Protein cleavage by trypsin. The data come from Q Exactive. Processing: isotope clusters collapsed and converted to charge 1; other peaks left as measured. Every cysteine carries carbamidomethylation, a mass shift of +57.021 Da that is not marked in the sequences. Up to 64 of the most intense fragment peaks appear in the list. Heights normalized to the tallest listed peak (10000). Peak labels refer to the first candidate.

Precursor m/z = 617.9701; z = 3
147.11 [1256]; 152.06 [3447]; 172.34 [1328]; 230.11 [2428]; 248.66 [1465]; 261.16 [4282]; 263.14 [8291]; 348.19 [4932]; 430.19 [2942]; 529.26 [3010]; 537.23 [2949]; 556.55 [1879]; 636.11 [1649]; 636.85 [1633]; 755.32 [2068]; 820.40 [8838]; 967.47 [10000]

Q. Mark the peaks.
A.
147.11 → y1
261.16 → y2
348.19 → y3
820.40 → y7
967.47 → y8
230.11 → b2
430.19 → b4
529.26 → b5
755.32 → b7-NH3

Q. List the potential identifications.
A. TQEAVENIFTEIESNK [99%]